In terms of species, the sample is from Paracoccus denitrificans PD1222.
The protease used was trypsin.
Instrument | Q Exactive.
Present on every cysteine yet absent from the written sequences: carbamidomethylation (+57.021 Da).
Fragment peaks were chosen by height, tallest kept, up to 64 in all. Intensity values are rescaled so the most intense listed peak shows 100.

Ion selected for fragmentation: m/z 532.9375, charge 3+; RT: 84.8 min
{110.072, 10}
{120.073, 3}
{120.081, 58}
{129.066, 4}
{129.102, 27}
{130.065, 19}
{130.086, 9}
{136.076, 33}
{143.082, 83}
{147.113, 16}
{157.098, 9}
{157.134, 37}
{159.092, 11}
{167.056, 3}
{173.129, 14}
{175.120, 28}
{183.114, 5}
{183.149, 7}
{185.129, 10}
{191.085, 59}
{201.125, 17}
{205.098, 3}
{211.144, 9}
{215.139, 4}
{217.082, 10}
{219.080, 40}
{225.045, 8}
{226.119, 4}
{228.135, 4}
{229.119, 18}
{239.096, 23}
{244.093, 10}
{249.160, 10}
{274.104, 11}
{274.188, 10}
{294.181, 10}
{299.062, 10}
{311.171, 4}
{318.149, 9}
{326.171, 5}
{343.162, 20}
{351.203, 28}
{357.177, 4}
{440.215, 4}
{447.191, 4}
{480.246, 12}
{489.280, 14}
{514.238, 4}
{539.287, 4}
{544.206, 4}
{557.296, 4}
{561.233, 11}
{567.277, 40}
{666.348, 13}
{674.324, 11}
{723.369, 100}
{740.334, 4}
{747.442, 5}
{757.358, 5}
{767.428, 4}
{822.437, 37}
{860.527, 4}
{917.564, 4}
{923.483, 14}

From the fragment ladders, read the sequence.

Precursor neutral mass is 1595.791 Da (m/z 532.9375, charge state 3+).

Start at 19.018 (water plus a proton) and follow the y series from the C-terminus:
y1 147.113: +128.095 = K
y2 294.181: +147.068 = F
y3 351.203: +57.022 = G
y4 480.246: +129.043 = E
y5 567.277: +87.031 = S
y6 666.348: +99.071 = V
y7 723.369: +57.021 = G
y8 822.437: +99.068 = V
y9 923.483: +101.046 = T
Step from the last y ion to MH+: 673.31 = a gap (residues unknown)

The b ladder begins at 1.007 (a proton) and is read from the N-terminus:
b2 219.080: +218.073 = maybe A + M(+15.99), or M + S; order not shown
b3 318.149: +99.069 = V
b4 447.191: +129.042 = E
b5 561.233: +114.042 = N
b6 674.324: +113.091 = L/I

Partial sequence: <gap 218.073>VENLTVGVSEGFK. I and L are not distinguished.

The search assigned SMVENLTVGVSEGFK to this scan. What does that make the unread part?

218.073 = SM (calculated 218.073)
Whole peptide: calculated 1595.787 Da, measured 1595.791.

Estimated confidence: 99%
Peaks accounted for: 147.113 (y1 +K), 294.181 (y2 +F), 351.203 (y3 +G), 480.246 (y4 +E), 567.277 (y5 +S), 666.348 (y6 +V), 723.369 (y7 +G), 822.437 (y8 +V), 923.483 (y9 +T), 219.080 (b2 +SM), 318.149 (b3 +V), 447.191 (b4 +E), 561.233 (b5 +N), 674.324 (b6 +L), 129.102 (y1-H2O), 130.086 (y1-NH3), 544.206 (b5-NH3), 757.358 (b7-H2O), 191.085 (a2), 157.098 (VG internal), 173.129 (TV-CO internal), 183.114 (TV-H2O internal), 201.125 (TV internal), 205.098 (GF internal), 215.139 (LT internal), 217.082 (SE internal), 228.135 (NL internal), 229.119 (VE internal), 244.093 (EN internal), 274.104 (SEG internal), 343.162 (VEN internal), 357.177 (ENL internal), 120.081 (Imm-F)